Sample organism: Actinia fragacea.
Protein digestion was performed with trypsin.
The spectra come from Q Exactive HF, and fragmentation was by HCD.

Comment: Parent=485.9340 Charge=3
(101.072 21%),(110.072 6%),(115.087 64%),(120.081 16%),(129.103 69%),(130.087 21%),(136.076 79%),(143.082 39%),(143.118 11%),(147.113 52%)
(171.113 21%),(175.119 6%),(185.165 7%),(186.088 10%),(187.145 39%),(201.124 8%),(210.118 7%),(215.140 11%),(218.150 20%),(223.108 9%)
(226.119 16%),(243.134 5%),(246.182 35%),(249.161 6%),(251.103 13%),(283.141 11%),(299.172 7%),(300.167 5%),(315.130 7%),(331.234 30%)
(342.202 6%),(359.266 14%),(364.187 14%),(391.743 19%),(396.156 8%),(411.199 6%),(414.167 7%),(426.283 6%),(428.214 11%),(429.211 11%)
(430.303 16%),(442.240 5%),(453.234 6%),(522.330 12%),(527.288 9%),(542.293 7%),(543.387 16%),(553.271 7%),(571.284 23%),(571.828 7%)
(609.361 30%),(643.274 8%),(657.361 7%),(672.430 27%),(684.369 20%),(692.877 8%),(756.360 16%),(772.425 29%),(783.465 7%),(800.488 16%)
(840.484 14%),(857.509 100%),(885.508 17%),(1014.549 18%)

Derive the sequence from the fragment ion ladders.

Precursor m/z 485.9340 at 3+ works out to 1454.780 Da neutral mass.

y ions: C-terminus first, starting mass water plus a proton (19.018):
y1 147.113: +128.095 = K
y2 246.182: +99.069 = V
y3 359.266: +113.084 = L/I
y4 522.330: +163.064 = Y
y5 609.361: +87.031 = S
y6 772.425: +163.064 = Y
y7 885.508: +113.083 = L/I
y8 1014.549: +129.041 = E
Subtract the last y ion from the whole peptide (MH+): 441.24 = a stretch that the mass alone does not identify

b-ion ladder, read starting at the N-terminus, from a single proton (1.007):
b2 143.082: +142.075 = possibly A + A
b ion 442.240: +299.158 = a gap, perhaps L/I + W
b ion 571.284: +129.044 = E
b ion 684.369: +113.085 = L/I

Putting the steps together: (142.075 Da)(299.158 Da)ELYSYLVK. This is not a full sequence. I and L are not distinguished.

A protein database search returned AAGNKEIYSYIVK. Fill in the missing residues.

Gap 142.075 -> AA (142.074)
Gap 299.158 -> GNK (299.159)
Calculated mass 1454.777 Da; observed 1454.780 Da.

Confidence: 0.99
Identified fragments: 136.076 Imm-Y, 129.103 y1-H2O, 115.087 a2, 147.113 y1, 143.082 b2, 246.182 y2, 609.361 y5, 772.425 y6, 571.284 b6, 130.087 y1-NH3, 684.369 b7, 1014.549 y8, 885.508 y7, 364.187 int. IYS, 359.266 y3, 251.103 int. YS, 522.330 y4, 215.140 int. EI-CO, 429.211 int. GNKE, 223.108 int. YS-CO, 396.156 int. YSY-H2O, 692.877 y12 2+, 553.271 b6-H2O, 414.167 int. YSY, 571.828 y9 2+, 657.361 y11 2+, 442.240 b5, 243.134 int. EI, 300.167 int. GNK
Probably mixed in: IGQELVLAK, charge 2, m/z 485.80; its peaks: 171.113 b2, 218.150 y2, 299.172 b3, 331.234 y3, 428.214 b4, 430.303 y4, 543.387 y5, 672.430 y6, 800.488 y7, 857.509 y8